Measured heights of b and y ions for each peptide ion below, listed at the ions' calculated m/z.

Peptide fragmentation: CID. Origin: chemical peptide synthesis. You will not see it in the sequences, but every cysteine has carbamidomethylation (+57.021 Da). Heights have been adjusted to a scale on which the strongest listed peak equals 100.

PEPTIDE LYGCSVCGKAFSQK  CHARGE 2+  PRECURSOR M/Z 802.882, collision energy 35
275.171 2 y2
277.155 5 b2
334.176 3 b3
362.203 14 y3
463.232 1 y8^2
494.207 3 b4
509.272 14 y4
512.766 2 y9^2
513.231 1 b9^2
548.749 2 b10^2
556.282 4 y10^2
580.309 27 y5
581.239 10 b5
622.284 1 b11^2
636.297 15 y11^2
664.808 100 y12^2
665.800 19 b12^2
680.307 5 b6
708.404 6 y6
729.829 4 b13^2
746.340 38 y13^2
765.425 28 y7
840.338 3 b7
897.359 1 b8
925.456 53 y8
1024.524 19 y9
1025.454 20 b9
1096.491 13 b10
1111.556 27 y10
1243.560 21 b11
1271.587 3 y11
1328.609 16 y12
1330.592 11 b12
1458.650 6 b13

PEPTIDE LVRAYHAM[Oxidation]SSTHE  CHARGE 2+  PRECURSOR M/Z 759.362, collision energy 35
285.119 38 y2
369.261 8 b3
386.167 15 y3
560.231 31 y5
566.782 8 b10^2
603.361 54 b5
617.306 8 b11^2
685.835 100 b12^2
702.820 8 y12^2
707.266 31 y6
740.420 69 b6
778.304 23 y7
811.457 23 b7
915.362 23 y8
958.493 38 b8
1045.525 15 b9
1132.557 15 b10
1149.463 15 y10
1233.604 31 b11

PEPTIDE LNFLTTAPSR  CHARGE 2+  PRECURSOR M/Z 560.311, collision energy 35
175.119 7 y1
228.134 24 b2
262.151 4 y2
266.148 1 y5^2
316.672 14 y6^2
359.204 58 y3
373.214 5 y7^2
375.203 42 b3
430.241 47 y4
446.748 12 y8^2
488.287 35 b4
503.769 12 y9^2
531.289 64 y5
589.334 14 b5
632.336 100 y6
690.382 13 b6
745.420 41 y7
761.419 17 b7
858.472 20 b8
892.489 47 y8
945.504 5 b9
1006.532 2 y9

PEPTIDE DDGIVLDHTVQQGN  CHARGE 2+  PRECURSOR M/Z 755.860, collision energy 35
231.061 2 b2
288.083 8 b3
318.141 23 y3
401.167 19 b4
446.199 30 y4
500.235 13 b5
533.264 2 b10^2
545.268 3 y5
555.781 2 y10^2
597.293 11 b11^2
612.323 3 y11^2
613.319 9 b6
640.833 6 y12^2
646.315 4 y6
661.323 58 b12^2
689.833 100 b13^2
698.347 8 y13^2
728.346 6 b7
783.374 6 y7
865.405 5 b8
898.401 16 y8
966.453 7 b9
1011.485 28 y9
1065.521 97 b10
1110.554 31 y10
1193.580 83 b11
1321.638 22 b12
1378.660 3 b13

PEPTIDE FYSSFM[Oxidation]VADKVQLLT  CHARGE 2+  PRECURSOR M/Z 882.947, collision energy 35
474.292 2 y4
632.271 4 b5
646.305 3 b11^2
684.366 2 y12^2
701.456 4 y6
710.334 26 b12^2
727.882 1 y13^2
766.876 100 b13^2
779.307 3 b6
809.413 12 y14^2
816.483 3 y7
823.418 90 b14^2
949.412 5 b8
986.588 1 y9
1064.439 7 b9
1133.623 1 y10
1192.534 3 b10
1291.603 8 b11
1419.661 9 b12
1532.745 4 b13

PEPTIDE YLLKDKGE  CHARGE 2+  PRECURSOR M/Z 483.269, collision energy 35
205.082 5 y2
259.670 1 b4^2
277.155 36 b2
333.177 5 y3
345.195 21 y6^2
390.239 4 b3
401.737 16 y7^2
409.742 3 b7^2
448.204 16 y4
518.334 1 b4
576.299 35 y5
633.361 5 b5
689.383 100 y6
761.456 10 b6
802.467 5 y7
818.477 3 b7

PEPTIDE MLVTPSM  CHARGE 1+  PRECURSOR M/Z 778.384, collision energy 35
237.090 3 y2
245.132 3 b2
334.143 100 y3
344.200 7 b3
435.191 35 y4
445.248 43 b4
534.259 8 y5
542.301 4 b5
629.333 14 b6
647.343 7 y6

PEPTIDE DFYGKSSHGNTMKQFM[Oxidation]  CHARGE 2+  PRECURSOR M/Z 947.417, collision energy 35
313.122 3 y2
426.166 1 b3
483.187 4 b4
569.275 5 y4
611.282 1 b5
698.314 4 b6
700.316 5 y5
706.326 1 y12^2
727.330 4 b13^2
734.837 7 y13^2
785.346 3 b7
791.359 14 b14^2
801.363 4 y6
816.369 12 y14^2
864.894 45 b15^2
889.903 27 y15^2
915.406 100 y7
922.405 12 b8
972.428 8 y8
979.427 3 b9
1093.470 4 b10
1109.487 5 y9
1194.517 4 b11
1196.519 5 y10
1283.551 10 y11
1325.558 8 b12
1453.653 14 b13
1468.667 3 y13
1581.711 1 b14

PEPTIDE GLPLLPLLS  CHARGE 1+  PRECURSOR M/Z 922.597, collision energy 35
381.250 5 b4
429.271 32 y4
494.334 30 b5
542.355 3 y5
591.386 2 b6
704.471 17 b7
752.492 28 y7
817.555 100 b8

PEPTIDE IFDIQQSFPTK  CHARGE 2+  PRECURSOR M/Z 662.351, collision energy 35
261.160 18 b2
345.213 82 y3
376.187 45 b3
489.271 18 b4
492.282 64 y4
579.314 36 y5
605.809 18 y10^2
617.329 27 b5
707.372 45 y6
745.388 18 b6
832.420 27 b7
835.431 64 y7
948.515 27 y8
979.488 36 b8
1063.542 100 y9
1177.589 18 b10

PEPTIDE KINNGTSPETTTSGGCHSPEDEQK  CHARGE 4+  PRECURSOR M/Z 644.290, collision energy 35
471.238 7 b9^2
477.865 3 y13^3
521.762 7 b10^2
545.230 17 y15^3
572.286 7 b11^2
581.597 3 b17^3
593.743 10 y10^2
610.608 7 b18^3
620.595 100 y17^3
622.254 41 y11^2
622.810 41 b12^2
628.341 14 b6
665.770 59 y12^2
666.326 14 b13^2
715.373 41 b7
716.294 59 y13^2
745.336 3 y6
766.818 28 y14^2
817.342 28 y15^2
881.863 7 y16^2
930.389 14 y17^2
941.469 3 b9

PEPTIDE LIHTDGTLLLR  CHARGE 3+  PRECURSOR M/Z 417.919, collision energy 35
175.119 4 y1
201.147 11 y3^2
227.175 9 b2
257.689 24 y4^2
288.203 56 y2
290.658 3 b5^2
308.213 2 y5^2
336.724 11 y6^2
364.234 2 b3
369.693 23 b7^2
394.237 10 y7^2
401.287 100 y3
426.235 12 b8^2
465.282 3 b4
482.777 18 b9^2
513.291 4 y9^2
514.371 30 y4
539.319 2 b10^2
569.833 2 y10^2
580.309 3 b5
637.330 3 b6
738.378 27 b7
851.462 12 b8

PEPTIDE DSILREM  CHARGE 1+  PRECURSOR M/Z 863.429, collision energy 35
316.150 1 b3
585.336 8 b5
661.370 2 y5
714.378 11 b6
748.402 100 y6

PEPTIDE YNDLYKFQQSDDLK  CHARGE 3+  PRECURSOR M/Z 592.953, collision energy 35
260.197 8 y2
278.114 9 b2
375.224 2 y3
393.140 9 b3
472.729 1 b7^2
490.251 3 y4
506.225 5 b4
536.759 1 b8^2
554.785 10 y9^2
577.283 5 y5
636.317 55 y10^2
669.288 3 b5
692.859 30 y11^2
701.817 1 b11^2
705.341 5 y6
750.372 100 y12^2
759.331 26 b12^2
807.394 18 y13^2
815.873 1 b13^2
944.451 1 b7
1072.510 1 b8